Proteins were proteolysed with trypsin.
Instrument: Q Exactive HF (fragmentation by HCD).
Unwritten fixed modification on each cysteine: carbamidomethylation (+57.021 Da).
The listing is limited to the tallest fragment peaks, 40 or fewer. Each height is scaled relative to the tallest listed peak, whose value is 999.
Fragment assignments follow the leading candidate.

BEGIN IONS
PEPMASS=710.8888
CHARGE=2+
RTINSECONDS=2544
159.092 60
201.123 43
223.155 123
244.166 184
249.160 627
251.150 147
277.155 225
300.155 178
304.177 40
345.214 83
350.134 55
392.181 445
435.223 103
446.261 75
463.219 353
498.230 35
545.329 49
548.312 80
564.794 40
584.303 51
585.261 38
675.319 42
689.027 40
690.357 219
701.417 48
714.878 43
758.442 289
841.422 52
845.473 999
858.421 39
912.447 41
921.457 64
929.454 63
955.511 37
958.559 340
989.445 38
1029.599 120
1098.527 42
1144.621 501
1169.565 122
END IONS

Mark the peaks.
244.166 -> y2, 345.214 -> y3, 446.261 -> y4, 545.329 -> y5, 701.417 -> y7, 758.442 -> y8, 845.473 -> y9, 958.559 -> y10, 1029.599 -> y11, 1144.621 -> y12, 277.155 -> b2, 392.181 -> b3, 463.219 -> b4, 249.160 -> a2, 435.223 -> a4, 201.123 -> internal IS, 300.155 -> internal LDA

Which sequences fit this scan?
YLDAISGGVVTTPK 99%

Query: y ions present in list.
y2, y3, y4, y5, y7, y8, y9, y10, y11 and y12.